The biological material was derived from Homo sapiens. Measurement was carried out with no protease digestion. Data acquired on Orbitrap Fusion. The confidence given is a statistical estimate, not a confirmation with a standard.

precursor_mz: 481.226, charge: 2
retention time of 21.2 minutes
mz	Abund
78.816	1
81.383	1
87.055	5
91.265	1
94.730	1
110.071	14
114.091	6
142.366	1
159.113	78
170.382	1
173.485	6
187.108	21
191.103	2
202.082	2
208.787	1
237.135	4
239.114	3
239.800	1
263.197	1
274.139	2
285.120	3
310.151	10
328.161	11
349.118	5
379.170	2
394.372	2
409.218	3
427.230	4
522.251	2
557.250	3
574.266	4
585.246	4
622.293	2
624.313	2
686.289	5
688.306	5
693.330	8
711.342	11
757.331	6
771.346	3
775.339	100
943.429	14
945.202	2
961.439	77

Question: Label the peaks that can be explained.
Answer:
mz,ion
191.103,y2
328.161,y3
427.230,y4
574.266,y5
688.306,y6
775.339,y7
187.108,b2
274.139,b3
771.346,b7
310.151,y3-H2O
409.218,y4-H2O
624.313,y6-CH4SO
711.342,y7-CH4SO
757.331,y7-H2O
379.170,y7-H2O^2+
159.113,a2
961.439,prec
202.082,int(SN)
237.135,int(VH)
239.114,int(HT)
349.118,int(SNM[Oxidation])
87.055,imm. N
110.071,imm. H

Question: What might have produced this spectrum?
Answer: SVSNM[Oxidation]VHTA
How sure: 99%

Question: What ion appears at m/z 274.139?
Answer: mz=274.139; ion=b3; description=the first 3 residues (SVS), charge 1+